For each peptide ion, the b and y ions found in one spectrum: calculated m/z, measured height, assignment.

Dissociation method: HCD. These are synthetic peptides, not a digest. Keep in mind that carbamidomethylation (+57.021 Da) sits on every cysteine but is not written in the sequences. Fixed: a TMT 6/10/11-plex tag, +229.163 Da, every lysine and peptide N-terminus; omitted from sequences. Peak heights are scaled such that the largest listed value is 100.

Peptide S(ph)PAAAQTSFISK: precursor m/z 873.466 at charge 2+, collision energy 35
376.2757 45 y(1)
397.1686 100 b(1)
463.3078 71 y(2)
494.2213 2 b(2)
565.2584 17 b(3)
576.3918 28 y(3)
636.2955 16 b(4)
675.3849 3 y(11)++
707.3327 8 b(5)
723.4603 17 y(4)
810.4922 26 y(5)
835.3912 4 b(6)
911.5400 24 y(6)
1039.5985 15 y(7)
1110.6356 20 y(8)
1181.6727 12 y(9)
1252.7098 5 y(10)
1349.7626 29 y(11)

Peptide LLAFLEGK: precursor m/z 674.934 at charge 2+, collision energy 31
343.2543 8 b(1)
376.2757 1 y(1)
433.2972 6 y(2)
456.3383 7 b(2)
527.3754 7 b(3)
562.3398 5 y(3)
674.4438 37 b(4)
675.4238 100 y(4)
787.5280 4 b(5)
822.4922 6 y(5)
893.5294 7 y(6)
916.5705 5 b(6)
1006.6135 7 y(7)

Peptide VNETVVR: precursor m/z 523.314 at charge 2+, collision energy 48
175.1190 100 y(1)
274.1874 11 y(2)
329.2386 26 b(1)
373.2558 6 y(3)
443.2816 24 b(2)
474.3035 15 y(4)
572.3242 36 b(3)
603.3461 2 y(5)
673.3718 31 b(4)
717.3890 6 y(6)
772.4402 6 b(5)

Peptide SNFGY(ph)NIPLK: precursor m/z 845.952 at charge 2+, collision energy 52
317.2022 100 b(1)
376.2757 94 y(1)
431.2452 98 b(2)
489.3598 19 y(2)
578.3136 40 b(3)
586.4125 48 y(3)
635.3350 69 b(4)
878.3647 10 b(5)
992.4077 10 b(6)

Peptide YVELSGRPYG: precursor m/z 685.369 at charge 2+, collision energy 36
239.1026 25 y(2)
336.1554 93 y(3)
393.2336 89 b(1)
492.3019 42 b(2)
517.7952 100 b(7)++
549.2780 12 y(5)
566.3217 3 b(8)++
621.3445 85 b(3)
636.3100 18 y(6)
647.8533 8 b(9)++
734.4286 47 b(4)
749.3940 36 y(7)
821.4606 24 b(5)
878.4366 44 y(8)
977.5051 47 y(9)

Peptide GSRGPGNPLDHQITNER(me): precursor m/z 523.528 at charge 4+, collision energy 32
189.1346 8 y(1)
265.6660 2 b(3)++
267.1375 2 y(4)++
318.1772 2 y(2)
387.7089 2 y(6)++
428.2354 37 b(7)++
432.2201 7 y(3)
439.9002 24 b(11)+++
456.2383 15 y(7)++
476.7617 2 b(8)++
482.5864 66 b(12)+++
513.7518 2 y(8)++
520.2811 8 b(13)+++
521.2621 2 y(14)+++
533.2678 43 y(4)
533.3038 8 b(9)++
553.9637 3 b(14)+++
590.8173 100 b(10)++
618.8202 4 y(10)++
634.9922 10 b(16)+++
646.3519 49 y(5)
659.3467 50 b(11)++
704.3524 1 y(12)++
723.3760 5 b(12)++
752.8788 1 y(13)++
774.4105 20 y(6)
911.4694 1 y(7)
1026.4963 3 y(8)
1180.6272 1 b(10)

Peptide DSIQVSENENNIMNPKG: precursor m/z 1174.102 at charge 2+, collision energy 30
345.1971 21 b(1)
432.2292 7 b(2)
530.3500 100 y(3)
545.3132 21 b(3)
644.3929 36 y(4)
673.3718 36 b(4)
772.4402 43 b(5)
775.4333 21 y(5)
859.4723 7 b(6)
888.5175 7 y(6)
988.5148 14 b(7)
1102.5577 7 b(8)
1136.5858 29 b(16)++
1231.6003 7 b(9)
1359.6888 7 y(10)
1459.6863 7 b(11)
1572.7703 14 b(12)
1575.7634 14 y(12)
1817.8538 14 b(14)

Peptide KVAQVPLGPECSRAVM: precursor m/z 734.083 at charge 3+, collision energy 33
150.0583 1 y(1)
294.2177 3 b(1)++
343.7519 5 b(2)++
379.2704 17 b(3)++
443.2997 100 b(4)++
475.2151 5 y(8)++
492.8340 79 b(5)++
503.7259 2 y(9)++
541.3604 5 b(6)++
563.2970 2 y(5)
587.4281 4 b(1)
597.9023 13 b(7)++
608.7943 15 y(11)++
626.4131 10 b(8)++
686.4965 2 b(2)
723.3276 6 y(6)
739.4608 2 b(10)++
757.5336 3 b(3)
852.3702 2 y(7)
885.5922 14 b(4)
949.4230 9 y(8)
984.6606 11 b(5)
1006.4445 19 y(9)
1119.5286 7 y(10)
1216.5813 34 y(11)
1315.6497 2 y(12)

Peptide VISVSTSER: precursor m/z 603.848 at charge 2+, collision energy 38
175.1190 100 y(1)
304.1616 7 y(2)
329.2386 78 b(1)
391.1936 6 y(3)
442.3227 28 b(2)
492.2412 5 y(4)
529.3547 36 b(3)
579.2733 9 y(5)
628.4232 24 b(4)
678.3417 6 y(6)
715.4551 16 b(5)
765.3737 20 y(7)
816.5028 6 b(6)
878.4578 29 y(8)
903.5349 4 b(7)
1032.5775 8 b(8)

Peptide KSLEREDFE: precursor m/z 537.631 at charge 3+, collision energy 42
148.0604 43 y(1)
294.2177 19 b(1)++
295.1288 28 y(2)
337.7337 36 b(2)++
394.2757 62 b(3)++
458.7970 100 b(4)++
587.4281 4 b(1)
601.3689 4 b(6)++
658.8824 9 b(7)++
695.2995 21 y(5)
824.3421 4 y(6)
937.4261 6 y(7)
1024.4581 19 y(8)

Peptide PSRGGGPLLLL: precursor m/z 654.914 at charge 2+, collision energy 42
132.1019 5 y(1)
245.1860 17 y(2)
342.7032 2 b(5)++
371.2139 15 b(6)++
414.2550 2 b(2)
419.7403 54 b(7)++
476.2823 100 b(8)++
532.8243 56 b(9)++
570.3561 4 b(3)
589.3664 9 b(10)++
684.3990 1 b(5)
741.4205 8 b(6)
838.4733 4 b(7)
951.5573 24 b(8)
1064.6414 9 b(9)

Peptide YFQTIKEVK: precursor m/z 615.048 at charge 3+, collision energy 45
376.2757 77 y(1)
393.2336 100 b(1)
475.3441 50 y(2)
481.3260 9 y(4)++
537.8680 7 y(5)++
540.3019 46 b(2)
588.3918 8 y(6)++
604.3867 40 y(3)
620.3787 8 b(6)++
652.4211 6 y(7)++
668.3605 54 b(3)
684.9000 10 b(7)++
725.9553 9 y(8)++
734.4342 2 b(8)++
769.4082 46 b(4)
882.4922 19 b(5)
961.6447 9 y(4)
1074.7288 4 y(5)
1175.7764 4 y(6)

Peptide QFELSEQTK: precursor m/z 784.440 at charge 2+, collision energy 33
358.2288 100 b(1)
376.2757 49 y(1)
477.3234 47 y(2)
505.2972 40 b(2)
605.3820 45 y(3)
634.3398 91 b(3)
734.4246 27 y(4)
747.4238 53 b(4)
821.4566 70 y(5)
834.4559 30 b(5)
934.5406 52 y(6)
963.4985 35 b(6)
1063.5833 38 y(7)
1091.5570 29 b(7)
1192.6047 17 b(8)
1210.6517 74 y(8)